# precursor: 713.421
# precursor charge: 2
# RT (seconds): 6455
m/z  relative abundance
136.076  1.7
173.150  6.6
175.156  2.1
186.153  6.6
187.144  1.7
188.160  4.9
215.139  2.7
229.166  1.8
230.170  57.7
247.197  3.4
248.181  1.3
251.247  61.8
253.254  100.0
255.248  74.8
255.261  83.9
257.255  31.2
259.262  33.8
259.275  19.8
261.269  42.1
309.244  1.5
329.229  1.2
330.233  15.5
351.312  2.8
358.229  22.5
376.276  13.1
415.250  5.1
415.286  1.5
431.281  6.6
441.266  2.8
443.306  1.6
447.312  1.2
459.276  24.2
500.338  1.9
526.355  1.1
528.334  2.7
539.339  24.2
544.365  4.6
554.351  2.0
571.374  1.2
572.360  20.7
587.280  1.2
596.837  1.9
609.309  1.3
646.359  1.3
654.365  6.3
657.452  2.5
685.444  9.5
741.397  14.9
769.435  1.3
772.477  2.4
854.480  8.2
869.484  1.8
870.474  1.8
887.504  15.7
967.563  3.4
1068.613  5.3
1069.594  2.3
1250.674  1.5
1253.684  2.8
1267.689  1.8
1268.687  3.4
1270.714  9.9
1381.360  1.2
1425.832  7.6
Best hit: [+229.1629]-QTLLSDYK[+229.1629]
Estimated probability: 0.99
Formula: C59[13C]8H110N12[15N]2O19 | From protein: Golgi apparatus protein 1 (MGAL_10B091160, A0A8B6HJY5) | Protein positions: 420-427 | Taxon: Mytilus galloprovincialis | Stretches of unproven order: none
Assignments: {"imm. Y": 136.08, "tag ion": 230.17, "a1": 330.23, "b1": 358.23, "y1": 376.28, "a2": 431.28, "b2-18": 441.27, "b2": 459.28, "y2": 539.34, "a3": 544.37, "b3-18": 554.35, "b3": 572.36, "y3": 654.37, "a4": 657.45, "b4": 685.44, "y4": 741.40, "b5": 772.48, "y5": 854.48, "b6-18": 869.48, "b6-17": 870.47, "b6": 887.50, "y6": 967.56, "y7": 1068.61, "p": 1425.83}

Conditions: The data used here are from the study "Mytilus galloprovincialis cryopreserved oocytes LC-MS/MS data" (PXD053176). Species of origin: Mytilus galloprovincialis. Proteins were cut into peptides with trypsin. Data were collected on LTQ Orbitrap Elite.